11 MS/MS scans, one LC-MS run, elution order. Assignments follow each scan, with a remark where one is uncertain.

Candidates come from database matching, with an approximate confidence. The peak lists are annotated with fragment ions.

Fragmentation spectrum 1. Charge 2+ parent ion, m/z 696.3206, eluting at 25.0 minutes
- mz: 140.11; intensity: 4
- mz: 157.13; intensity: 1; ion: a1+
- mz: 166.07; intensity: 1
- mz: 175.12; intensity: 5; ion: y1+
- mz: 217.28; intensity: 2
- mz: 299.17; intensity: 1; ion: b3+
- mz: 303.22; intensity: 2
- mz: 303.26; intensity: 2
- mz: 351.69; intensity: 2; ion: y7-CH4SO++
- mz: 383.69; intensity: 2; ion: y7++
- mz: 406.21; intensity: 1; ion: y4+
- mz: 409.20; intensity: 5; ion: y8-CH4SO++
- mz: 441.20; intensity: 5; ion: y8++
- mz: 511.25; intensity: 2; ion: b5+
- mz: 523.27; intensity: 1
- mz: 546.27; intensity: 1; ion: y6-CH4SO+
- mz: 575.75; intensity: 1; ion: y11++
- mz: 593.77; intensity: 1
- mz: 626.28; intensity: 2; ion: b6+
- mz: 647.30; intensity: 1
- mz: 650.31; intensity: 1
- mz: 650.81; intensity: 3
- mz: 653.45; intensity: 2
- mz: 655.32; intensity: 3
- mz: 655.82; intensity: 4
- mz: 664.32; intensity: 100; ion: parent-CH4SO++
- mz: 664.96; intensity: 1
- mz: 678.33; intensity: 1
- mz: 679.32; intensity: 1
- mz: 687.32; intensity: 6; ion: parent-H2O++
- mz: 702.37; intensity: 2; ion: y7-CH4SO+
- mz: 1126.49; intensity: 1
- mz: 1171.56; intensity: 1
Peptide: K[+56.0262]GGPDDRGM[+15.9949]GSSR
ID confidence: moderate
Lower-ranked matches: [+56.0262]-KGGPDDRGM[+15.9949]GSSR (very weak)

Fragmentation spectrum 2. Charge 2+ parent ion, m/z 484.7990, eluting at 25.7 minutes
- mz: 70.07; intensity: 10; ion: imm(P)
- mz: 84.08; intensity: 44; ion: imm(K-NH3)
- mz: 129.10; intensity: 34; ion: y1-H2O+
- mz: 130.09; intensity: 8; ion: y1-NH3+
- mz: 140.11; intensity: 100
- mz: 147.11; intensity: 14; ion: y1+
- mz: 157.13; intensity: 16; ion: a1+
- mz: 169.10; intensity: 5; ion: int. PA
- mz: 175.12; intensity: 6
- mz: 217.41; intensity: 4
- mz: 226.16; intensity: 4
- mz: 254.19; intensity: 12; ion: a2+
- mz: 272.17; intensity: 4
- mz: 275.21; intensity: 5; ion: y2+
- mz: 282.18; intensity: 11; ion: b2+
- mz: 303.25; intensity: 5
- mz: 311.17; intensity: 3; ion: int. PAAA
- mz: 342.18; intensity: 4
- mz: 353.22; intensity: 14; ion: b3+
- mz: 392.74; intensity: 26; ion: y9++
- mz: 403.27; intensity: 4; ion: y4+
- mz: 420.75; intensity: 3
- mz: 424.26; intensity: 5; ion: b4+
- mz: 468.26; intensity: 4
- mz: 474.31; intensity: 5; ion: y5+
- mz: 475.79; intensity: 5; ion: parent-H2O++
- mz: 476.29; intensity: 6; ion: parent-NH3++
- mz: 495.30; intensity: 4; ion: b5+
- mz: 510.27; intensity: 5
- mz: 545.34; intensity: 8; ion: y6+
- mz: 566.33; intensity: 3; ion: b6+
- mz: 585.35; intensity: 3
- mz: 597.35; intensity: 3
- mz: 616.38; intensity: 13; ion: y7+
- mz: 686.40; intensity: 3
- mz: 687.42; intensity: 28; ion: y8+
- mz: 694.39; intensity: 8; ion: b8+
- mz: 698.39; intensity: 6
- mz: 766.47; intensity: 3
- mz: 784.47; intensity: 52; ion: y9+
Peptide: K[+56.0262]PAAAAGAKK
ID confidence: moderate
Lower-ranked matches: [+56.0262]-KPAAAAGAKK (very weak)

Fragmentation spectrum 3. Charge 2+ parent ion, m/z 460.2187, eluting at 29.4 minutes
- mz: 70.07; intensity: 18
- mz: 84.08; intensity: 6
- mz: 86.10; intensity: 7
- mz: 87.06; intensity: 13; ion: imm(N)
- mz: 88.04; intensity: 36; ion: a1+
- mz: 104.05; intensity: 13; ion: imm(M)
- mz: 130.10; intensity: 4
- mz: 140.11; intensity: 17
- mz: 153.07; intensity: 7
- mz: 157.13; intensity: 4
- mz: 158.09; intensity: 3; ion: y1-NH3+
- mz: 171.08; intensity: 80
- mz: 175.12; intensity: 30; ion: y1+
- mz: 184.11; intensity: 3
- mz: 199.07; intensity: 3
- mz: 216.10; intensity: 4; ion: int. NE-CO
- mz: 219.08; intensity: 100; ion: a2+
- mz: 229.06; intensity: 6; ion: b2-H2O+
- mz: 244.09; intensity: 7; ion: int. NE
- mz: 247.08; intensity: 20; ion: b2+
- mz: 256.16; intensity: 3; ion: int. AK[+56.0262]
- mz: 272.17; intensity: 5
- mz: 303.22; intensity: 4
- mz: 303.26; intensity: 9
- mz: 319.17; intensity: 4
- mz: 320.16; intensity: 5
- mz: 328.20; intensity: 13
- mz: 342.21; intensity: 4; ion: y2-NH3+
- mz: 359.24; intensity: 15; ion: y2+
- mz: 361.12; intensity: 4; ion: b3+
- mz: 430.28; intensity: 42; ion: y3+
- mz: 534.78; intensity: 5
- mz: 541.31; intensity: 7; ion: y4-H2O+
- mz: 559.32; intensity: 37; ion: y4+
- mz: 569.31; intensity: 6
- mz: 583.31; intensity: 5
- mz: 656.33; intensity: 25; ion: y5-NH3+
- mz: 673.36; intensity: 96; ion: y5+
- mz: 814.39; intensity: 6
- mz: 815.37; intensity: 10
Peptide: DMNEAK[+56.0262]R
ID confidence: strong
Lower-ranked matches: n/a

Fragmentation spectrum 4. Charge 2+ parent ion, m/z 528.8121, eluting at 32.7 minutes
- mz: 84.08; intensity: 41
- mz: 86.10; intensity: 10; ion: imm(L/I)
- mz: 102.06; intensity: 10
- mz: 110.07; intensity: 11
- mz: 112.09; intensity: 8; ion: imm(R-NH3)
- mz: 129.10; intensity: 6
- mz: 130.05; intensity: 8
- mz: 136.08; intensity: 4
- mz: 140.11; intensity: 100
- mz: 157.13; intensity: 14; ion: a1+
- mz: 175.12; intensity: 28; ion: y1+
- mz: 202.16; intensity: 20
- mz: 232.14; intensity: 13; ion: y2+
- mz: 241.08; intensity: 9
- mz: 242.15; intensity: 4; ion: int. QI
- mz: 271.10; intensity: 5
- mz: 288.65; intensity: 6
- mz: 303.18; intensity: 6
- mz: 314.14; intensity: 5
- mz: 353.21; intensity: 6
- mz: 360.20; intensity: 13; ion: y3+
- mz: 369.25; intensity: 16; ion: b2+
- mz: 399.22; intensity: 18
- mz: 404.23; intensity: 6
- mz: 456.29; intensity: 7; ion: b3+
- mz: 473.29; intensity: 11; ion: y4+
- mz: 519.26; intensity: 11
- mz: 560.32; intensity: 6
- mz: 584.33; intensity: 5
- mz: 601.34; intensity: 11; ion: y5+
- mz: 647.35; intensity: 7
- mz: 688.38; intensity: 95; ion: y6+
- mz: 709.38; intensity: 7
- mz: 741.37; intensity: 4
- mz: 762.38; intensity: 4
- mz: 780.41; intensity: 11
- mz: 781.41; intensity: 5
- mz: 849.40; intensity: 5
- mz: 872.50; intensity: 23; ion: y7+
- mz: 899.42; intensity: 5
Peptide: K[+56.0262]K[+56.0262]SQIQGR
ID confidence: moderate
Lower-ranked matches: [+56.0262]-KK[+56.0262]SQIQGR (very weak)

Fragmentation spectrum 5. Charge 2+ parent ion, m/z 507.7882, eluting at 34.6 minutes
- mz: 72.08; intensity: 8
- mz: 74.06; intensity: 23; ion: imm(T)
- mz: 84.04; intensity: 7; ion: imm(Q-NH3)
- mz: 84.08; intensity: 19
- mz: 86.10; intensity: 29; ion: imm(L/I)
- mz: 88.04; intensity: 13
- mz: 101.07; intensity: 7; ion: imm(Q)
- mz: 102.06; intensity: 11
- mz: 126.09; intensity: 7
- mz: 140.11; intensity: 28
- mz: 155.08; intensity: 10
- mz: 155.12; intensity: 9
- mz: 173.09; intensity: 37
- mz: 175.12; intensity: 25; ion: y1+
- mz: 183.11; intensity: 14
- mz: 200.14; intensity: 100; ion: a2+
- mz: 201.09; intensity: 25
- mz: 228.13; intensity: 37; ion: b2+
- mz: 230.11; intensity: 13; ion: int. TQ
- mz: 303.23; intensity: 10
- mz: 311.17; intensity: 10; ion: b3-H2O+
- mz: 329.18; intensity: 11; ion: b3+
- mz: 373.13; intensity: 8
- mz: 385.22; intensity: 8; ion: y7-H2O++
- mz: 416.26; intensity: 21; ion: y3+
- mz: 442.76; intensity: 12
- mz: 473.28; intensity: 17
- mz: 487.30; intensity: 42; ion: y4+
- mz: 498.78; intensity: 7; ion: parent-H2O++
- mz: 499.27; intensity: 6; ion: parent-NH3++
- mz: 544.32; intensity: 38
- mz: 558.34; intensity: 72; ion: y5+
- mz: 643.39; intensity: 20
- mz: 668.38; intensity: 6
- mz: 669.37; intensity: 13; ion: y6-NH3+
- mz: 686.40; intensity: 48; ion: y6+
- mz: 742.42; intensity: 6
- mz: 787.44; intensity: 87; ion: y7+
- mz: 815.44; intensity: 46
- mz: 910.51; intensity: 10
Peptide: NLTQAAGK[+56.0262]R
ID confidence: strong
Lower-ranked matches: n/a

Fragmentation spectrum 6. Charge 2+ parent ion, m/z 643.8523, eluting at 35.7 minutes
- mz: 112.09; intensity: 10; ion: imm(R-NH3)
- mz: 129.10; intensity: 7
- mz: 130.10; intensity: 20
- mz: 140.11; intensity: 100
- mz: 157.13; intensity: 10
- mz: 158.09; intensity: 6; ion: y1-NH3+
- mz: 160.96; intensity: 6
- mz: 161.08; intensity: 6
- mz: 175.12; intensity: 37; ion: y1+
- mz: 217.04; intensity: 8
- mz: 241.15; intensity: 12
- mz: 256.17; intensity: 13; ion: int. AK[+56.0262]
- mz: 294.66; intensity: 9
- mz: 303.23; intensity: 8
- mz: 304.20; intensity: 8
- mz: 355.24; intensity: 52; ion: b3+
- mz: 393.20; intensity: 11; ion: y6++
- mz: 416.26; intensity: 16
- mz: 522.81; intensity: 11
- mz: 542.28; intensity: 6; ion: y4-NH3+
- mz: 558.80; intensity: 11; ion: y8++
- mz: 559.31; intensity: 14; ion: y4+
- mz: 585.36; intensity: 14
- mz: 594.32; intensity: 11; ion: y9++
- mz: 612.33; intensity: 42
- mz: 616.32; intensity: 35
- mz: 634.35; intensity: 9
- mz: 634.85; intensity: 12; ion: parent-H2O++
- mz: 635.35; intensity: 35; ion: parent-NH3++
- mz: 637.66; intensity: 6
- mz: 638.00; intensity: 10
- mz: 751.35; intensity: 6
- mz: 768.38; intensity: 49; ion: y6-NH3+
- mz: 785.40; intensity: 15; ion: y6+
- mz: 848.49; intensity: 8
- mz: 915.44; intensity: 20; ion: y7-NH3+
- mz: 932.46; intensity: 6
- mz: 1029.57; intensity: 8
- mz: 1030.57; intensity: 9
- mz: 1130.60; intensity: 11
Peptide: VAK[+56.0262]FPENRNR
ID confidence: strong
Lower-ranked matches: n/a

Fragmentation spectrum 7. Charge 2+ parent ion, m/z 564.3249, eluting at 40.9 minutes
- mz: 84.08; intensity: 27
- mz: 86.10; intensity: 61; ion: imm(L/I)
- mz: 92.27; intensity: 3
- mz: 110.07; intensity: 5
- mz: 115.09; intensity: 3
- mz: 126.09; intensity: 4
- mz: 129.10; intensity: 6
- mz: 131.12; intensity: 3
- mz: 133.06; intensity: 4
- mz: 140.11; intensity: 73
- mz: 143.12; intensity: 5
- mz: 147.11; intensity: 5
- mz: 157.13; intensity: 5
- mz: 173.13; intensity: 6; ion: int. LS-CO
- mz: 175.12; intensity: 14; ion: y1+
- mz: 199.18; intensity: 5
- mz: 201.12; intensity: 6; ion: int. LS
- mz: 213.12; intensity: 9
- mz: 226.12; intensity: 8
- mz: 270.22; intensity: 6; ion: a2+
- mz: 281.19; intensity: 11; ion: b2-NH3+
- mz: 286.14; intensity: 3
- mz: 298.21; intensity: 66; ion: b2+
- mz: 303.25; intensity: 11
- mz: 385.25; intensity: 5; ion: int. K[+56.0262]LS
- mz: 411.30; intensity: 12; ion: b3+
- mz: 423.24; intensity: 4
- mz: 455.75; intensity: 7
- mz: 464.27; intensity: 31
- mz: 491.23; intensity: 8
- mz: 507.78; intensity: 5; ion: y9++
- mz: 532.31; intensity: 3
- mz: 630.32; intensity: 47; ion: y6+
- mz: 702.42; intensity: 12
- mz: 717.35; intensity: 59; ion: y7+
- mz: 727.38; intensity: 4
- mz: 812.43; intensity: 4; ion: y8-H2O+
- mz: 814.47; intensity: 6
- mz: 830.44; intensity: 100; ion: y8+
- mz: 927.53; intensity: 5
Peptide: LK[+56.0262]LSPSPSSR
ID confidence: strong
Lower-ranked matches: n/a

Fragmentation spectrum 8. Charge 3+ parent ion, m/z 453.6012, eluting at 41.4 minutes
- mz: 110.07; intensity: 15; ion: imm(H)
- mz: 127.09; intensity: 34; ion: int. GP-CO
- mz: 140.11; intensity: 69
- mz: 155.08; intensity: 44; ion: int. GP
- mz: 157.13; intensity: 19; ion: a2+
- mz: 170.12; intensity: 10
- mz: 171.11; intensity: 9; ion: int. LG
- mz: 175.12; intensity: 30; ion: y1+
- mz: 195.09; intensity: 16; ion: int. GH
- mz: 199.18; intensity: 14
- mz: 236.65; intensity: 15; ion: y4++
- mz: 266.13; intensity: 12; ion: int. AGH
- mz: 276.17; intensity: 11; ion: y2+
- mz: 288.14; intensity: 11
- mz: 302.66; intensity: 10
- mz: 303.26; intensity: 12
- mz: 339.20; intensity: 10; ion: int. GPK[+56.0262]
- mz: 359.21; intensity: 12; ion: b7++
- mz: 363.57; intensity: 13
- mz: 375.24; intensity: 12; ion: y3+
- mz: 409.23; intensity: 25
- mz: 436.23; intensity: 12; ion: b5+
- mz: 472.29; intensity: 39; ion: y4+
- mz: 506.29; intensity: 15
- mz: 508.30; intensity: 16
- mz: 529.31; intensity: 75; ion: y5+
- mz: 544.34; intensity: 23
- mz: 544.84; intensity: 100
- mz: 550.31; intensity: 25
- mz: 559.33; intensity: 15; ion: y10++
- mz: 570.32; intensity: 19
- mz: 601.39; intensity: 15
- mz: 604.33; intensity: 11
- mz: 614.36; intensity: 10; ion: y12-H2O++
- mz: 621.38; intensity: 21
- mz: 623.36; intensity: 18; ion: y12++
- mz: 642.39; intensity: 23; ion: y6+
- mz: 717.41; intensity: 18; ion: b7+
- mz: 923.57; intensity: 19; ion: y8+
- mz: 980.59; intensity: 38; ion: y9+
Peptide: LAGHGPK[+56.0262]LGPVTR
ID confidence: strong
Lower-ranked matches: n/a

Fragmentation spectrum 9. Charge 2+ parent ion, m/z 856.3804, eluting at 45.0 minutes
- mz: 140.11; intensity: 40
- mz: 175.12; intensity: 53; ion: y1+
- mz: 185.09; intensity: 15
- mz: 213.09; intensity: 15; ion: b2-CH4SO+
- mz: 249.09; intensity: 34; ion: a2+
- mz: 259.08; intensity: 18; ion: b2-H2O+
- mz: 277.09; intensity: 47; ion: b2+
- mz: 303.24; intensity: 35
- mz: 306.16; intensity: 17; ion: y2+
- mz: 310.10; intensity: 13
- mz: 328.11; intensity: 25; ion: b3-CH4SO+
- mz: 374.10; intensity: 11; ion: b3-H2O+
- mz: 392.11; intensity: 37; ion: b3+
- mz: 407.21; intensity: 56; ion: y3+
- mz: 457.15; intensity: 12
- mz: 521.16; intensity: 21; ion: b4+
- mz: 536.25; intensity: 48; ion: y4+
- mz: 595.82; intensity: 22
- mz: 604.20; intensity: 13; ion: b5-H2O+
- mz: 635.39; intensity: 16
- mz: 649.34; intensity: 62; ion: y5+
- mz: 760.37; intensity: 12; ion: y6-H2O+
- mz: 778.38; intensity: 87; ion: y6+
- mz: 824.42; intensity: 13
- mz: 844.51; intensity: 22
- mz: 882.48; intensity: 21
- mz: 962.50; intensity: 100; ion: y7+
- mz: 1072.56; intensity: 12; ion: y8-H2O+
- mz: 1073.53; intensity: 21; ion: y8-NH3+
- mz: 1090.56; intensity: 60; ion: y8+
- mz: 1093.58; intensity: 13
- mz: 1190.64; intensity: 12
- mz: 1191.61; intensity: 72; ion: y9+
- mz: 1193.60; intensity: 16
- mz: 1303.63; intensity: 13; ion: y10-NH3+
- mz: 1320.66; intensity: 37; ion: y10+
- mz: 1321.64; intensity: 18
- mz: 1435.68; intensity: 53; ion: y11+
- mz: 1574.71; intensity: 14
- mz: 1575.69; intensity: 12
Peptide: M[+15.9949]EDETQK[+56.0262]ELETMR
ID confidence: strong
Lower-ranked matches: n/a

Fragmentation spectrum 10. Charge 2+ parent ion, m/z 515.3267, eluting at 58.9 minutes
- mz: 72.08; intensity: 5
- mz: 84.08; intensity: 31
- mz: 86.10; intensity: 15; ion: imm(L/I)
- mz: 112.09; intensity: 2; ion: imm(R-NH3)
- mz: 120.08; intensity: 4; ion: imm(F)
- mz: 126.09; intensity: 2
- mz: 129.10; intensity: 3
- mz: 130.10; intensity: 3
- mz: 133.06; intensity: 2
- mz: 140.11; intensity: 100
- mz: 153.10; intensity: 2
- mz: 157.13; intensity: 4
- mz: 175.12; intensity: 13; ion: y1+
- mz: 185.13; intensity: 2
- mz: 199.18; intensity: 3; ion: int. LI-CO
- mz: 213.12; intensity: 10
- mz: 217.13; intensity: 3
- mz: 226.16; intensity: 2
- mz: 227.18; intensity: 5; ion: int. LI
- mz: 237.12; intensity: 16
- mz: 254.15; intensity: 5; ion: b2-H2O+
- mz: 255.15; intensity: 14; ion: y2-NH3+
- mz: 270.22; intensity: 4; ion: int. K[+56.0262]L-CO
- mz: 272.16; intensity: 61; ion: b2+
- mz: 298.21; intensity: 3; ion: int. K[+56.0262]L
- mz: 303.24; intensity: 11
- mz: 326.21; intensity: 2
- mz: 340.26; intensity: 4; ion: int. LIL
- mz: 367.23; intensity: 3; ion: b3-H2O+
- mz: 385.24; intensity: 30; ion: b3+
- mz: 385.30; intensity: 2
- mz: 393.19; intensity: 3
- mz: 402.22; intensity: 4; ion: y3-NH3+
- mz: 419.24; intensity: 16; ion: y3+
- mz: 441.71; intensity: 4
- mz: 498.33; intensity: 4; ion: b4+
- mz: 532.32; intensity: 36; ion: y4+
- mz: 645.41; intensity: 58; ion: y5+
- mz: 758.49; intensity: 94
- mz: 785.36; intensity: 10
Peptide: SK[+56.0262]LILFPR
ID confidence: strong
Lower-ranked matches: n/a

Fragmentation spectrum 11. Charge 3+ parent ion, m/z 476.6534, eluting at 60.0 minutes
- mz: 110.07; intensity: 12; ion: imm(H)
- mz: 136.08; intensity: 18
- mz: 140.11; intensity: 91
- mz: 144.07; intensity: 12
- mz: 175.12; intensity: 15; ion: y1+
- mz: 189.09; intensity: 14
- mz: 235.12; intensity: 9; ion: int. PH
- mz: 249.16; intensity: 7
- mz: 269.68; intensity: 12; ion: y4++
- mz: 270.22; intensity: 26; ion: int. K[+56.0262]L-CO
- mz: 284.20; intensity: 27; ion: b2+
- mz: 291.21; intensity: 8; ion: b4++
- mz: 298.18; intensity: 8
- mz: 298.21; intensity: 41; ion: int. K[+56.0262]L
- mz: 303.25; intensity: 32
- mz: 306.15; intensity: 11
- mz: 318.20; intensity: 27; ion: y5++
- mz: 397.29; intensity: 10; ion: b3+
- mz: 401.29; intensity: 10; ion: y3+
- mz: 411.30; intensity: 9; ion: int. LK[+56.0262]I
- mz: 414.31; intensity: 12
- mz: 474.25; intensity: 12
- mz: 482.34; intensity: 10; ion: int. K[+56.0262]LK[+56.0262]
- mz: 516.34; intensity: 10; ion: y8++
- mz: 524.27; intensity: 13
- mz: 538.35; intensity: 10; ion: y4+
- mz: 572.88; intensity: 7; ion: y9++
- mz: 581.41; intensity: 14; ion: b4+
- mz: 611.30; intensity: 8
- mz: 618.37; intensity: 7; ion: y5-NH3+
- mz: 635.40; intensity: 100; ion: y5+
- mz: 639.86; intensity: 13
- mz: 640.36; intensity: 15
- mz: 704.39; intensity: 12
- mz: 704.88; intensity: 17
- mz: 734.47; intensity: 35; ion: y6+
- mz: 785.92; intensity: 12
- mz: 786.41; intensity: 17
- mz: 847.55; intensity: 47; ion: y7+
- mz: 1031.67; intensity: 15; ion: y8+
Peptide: VK[+56.0262]LK[+56.0262]IVPHLLR
ID confidence: strong
Lower-ranked matches: n/a

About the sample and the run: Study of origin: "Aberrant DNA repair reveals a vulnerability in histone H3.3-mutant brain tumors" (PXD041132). The biological source of the sample is Homo sapiens. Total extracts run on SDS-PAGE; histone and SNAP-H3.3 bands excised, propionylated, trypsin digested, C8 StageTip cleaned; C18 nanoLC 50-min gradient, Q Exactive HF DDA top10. Experimental condition: strain: U2OS; material: cells (histone gel bands from total extract). Enzymatic digestion was performed using trypsin. These are HCD spectra acquired on Q Exactive HF.